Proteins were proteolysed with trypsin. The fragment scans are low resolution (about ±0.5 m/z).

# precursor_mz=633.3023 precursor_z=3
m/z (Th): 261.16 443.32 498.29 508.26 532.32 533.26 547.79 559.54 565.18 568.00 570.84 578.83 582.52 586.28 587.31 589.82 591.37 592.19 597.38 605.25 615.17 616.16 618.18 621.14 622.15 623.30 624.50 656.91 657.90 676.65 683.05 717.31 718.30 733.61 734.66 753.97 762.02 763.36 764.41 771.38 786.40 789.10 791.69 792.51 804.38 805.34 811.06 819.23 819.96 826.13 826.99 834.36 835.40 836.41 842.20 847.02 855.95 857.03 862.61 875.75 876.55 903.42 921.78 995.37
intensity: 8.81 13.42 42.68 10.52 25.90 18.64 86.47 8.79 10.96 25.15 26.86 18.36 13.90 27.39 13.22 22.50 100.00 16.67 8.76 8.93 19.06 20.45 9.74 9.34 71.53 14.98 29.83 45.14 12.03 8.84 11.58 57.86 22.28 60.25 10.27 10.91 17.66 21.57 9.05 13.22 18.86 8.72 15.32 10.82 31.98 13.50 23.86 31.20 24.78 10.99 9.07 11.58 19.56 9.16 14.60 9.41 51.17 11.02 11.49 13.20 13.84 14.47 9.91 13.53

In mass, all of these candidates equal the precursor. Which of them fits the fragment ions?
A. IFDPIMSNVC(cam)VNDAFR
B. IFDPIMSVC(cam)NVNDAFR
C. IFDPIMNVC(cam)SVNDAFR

Answer B: IFDPIMSVC(cam)NVNDAFR. Looking at matched b and y ions, we get 11 for A, 15 for B and 9 for C.

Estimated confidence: very high
Peak annotations:
mz,ion
261.16,b2
498.29,y8(2+)
508.26,y4
532.32,b9(2+)
547.79,y9(2+)
586.28,b5
587.31,b5+i
591.37,y10(2+)
605.25,y5-17
622.15,y5
623.30,y5+i
656.91,y11(2+)
717.31,b6
718.30,b6+i
762.02,y13(2+)
786.40,b7-18
789.10,b14(2+)
804.38,b7
805.34,b7+i
819.23,y14(2+)
835.40,y7
836.41,y7+i
862.61,b15(2+)
903.42,b8
995.37,y8